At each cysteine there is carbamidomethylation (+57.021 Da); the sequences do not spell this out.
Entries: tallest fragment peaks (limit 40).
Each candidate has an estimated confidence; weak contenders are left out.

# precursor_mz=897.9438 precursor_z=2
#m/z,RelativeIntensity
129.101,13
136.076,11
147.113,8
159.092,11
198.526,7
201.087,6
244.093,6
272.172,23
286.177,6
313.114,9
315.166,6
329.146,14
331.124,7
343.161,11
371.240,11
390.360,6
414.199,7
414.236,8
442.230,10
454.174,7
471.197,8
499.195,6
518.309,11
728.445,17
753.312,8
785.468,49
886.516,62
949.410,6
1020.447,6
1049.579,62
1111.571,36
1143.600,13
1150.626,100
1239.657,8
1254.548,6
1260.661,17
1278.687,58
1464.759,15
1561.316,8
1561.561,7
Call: ENSWQTYTGPIFVPR - 0.99
Modified residues: none
Elemental formula: C83H119N21O24
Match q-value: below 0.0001
Residues the ladder does not order: E1-N2, P10-I11, P14-R15
Fragment matches: {"immonium Y": 136.076, "immonium W": 159.092, "b2": 244.093, "y2": 272.172, "b3-H2O": 313.114, "b3": 331.124, "y3": 371.240, "b4-H2O": 499.195, "y4": 518.309, "y6": 728.445, "y7": 785.468, "y8": 886.516, "y9": 1049.579, "y10": 1150.626, "y11": 1278.687, "y12": 1464.759}

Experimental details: Recorded for this sample: organism: Treponema phagedenis; material: cell pellet. Proteins were proteolysed with trypsin. Instrument = Q Exactive.